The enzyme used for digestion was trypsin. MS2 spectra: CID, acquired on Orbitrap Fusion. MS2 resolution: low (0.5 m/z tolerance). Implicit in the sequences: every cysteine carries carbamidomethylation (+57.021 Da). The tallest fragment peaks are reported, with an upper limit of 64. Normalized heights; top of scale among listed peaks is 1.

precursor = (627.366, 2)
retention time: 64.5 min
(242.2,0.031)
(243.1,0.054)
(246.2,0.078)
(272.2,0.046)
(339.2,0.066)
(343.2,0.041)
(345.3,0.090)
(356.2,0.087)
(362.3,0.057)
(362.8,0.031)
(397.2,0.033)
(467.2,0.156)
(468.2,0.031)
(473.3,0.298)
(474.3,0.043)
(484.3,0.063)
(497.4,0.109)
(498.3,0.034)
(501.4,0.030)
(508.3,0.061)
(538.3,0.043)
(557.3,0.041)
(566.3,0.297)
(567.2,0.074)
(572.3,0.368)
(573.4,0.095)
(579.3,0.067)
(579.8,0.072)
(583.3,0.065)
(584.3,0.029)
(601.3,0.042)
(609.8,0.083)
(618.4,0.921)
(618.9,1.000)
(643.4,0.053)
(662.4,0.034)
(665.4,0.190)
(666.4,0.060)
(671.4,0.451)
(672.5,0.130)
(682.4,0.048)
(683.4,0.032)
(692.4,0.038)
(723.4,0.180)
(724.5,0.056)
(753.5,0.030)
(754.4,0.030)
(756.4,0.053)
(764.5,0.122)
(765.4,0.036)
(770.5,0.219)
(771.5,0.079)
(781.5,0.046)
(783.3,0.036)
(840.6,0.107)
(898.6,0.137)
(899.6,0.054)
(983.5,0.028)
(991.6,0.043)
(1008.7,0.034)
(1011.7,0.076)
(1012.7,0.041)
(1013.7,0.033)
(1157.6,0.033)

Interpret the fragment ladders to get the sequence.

The precursor ion (m/z 627.366, charge 2+) has a neutral mass of 1252.717 Da.

Starting from water plus a proton (19.018), the y series reads from the C-terminus:
y2 246.2: +227.2 = perhaps A + R, or K/Q + V, or L/I + N (order unknown)
y3 345.3: +99.1 = V
y4 473.3: +128.0 = K/Q
y5 572.3: +99.0 = V
y6 671.4: +99.1 = V
y7 770.5: +99.1 = V
y8 898.6: +128.1 = K/Q
y9 1011.7: +113.1 = L/I
Subtracting the last y ion from MH+: 242.0 = perhaps E + L/I, or K/Q + N (order unknown)

b series, reading in from the N-terminus, initial value a proton (1.007):
b2 243.1: +242.1 = perhaps E + L/I, or K/Q + N (order unknown)
b3 356.2: +113.1 = L/I
b4 484.3: +128.1 = K/Q
b5 583.3: +99.0 = V
b6 682.4: +99.1 = V
b7 781.5: +99.1 = V
b9 1008.7: +227.2 = perhaps A + R, or K/Q + V, or L/I + N (order unknown)
Step from the final b ion to the whole peptide (MH+ - H2O): 227.0 = perhaps A + R, or K/Q + V, or L/I + N (order unknown)

Together the steps give [gap 242.1]L(K/Q)VVV(K/Q)V[gap 227.2], with each open stretch written as its mass. Any L could be I.

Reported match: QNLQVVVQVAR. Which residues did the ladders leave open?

242.1: QN, 242.102 by calculation
227.2: AR, 227.138 by calculation
The whole peptide comes to 1252.725 Da, against 1252.717 measured.

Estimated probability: 0.99
Fragment ions: y2 +AR at 246.2, y3 +V at 345.3, y4 +Q at 473.3, y5 +V at 572.3, y6 +V at 671.4, y7 +V at 770.5, y8 +Q at 898.6, y9 +L at 1011.7, b2 +QN at 243.1, b3 +L at 356.2, b4 +Q at 484.3, b5 +V at 583.3, b6 +V at 682.4, b7 +V at 781.5, b9 +QV at 1008.7, b3-NH3 at 339.2, b4-NH3 at 467.2, b5-NH3 at 566.3, b6-NH3 at 665.4, b7-NH3 at 764.5, b9-NH3 at 991.6, prec-H2O++ at 618.4, b4-NH3 isotope at 468.2, y4 isotope at 474.3, b5-NH3 isotope at 567.2, y5 isotope at 573.4, b5 isotope at 584.3, b6-NH3 isotope at 666.4, y6 isotope at 672.5, b7-NH3 isotope at 765.4, y7 isotope at 771.5, y8 isotope at 899.6, y9 isotope at 1012.7